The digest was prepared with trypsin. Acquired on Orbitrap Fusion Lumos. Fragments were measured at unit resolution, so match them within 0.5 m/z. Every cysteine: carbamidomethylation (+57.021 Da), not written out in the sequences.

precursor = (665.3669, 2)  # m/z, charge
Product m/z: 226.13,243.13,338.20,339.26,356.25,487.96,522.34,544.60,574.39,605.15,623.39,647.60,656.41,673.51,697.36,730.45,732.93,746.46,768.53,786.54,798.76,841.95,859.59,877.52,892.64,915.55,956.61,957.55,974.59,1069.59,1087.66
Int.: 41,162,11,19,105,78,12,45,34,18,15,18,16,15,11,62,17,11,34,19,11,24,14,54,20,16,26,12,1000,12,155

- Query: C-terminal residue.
  It is arginine (R).

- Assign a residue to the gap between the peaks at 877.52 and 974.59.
  Gap of 97.07 observed, consistent with residue mass 97.05 for proline (P).

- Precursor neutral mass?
  The m/z less the proton mass (1.00728), all multiplied by 2, is 1328.719 Da.

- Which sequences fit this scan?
  NQLPFGVTQIGR, probability 0.99

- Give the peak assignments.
  b2-NH3 226.13
b2 243.13
b3 356.25
y9++ 487.96
y10++ 544.60
y5 574.39
y7 730.45
y8 877.52
y9-H2O 956.61
y9 974.59
y10 1087.66

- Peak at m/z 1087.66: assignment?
  Assignment for m/z 1087.66: y10, i.e. the last 10 residues (LPFGVTQIGR), charge 1+.

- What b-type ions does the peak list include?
  b2 and b3.

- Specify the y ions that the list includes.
  y5, y7, y8, y9 and y10.

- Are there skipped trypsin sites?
  Zero missed sites.